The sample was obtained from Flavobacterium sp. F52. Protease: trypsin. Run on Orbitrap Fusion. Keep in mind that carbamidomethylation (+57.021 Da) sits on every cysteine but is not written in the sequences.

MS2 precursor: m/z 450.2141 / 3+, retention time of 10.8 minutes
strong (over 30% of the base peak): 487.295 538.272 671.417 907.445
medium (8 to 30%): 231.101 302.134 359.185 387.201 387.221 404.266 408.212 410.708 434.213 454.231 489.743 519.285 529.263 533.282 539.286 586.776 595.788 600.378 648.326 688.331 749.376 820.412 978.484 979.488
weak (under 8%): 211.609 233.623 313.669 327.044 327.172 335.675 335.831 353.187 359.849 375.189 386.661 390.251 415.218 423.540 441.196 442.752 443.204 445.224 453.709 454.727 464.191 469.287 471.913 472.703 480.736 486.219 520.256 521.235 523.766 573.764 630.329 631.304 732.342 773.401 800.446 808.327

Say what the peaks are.
mz,ion
404.266,y3
519.285,y4
648.326,y5
749.376,y6
375.189,y6++
820.412,y7
410.708,y7++
907.445,y8
454.231,y8++
978.484,y9
489.743,y9++
538.272,y10++
359.185,y10+++
595.788,y11++
631.304,y12++
630.329,y5-H2O
732.342,y6-NH3
445.224,y8-H2O++
480.736,y9-H2O++
529.263,y10-H2O++
586.776,y11-H2O++
302.134,int ATE

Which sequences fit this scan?
1. SADPASATEDTKR - very high, 99%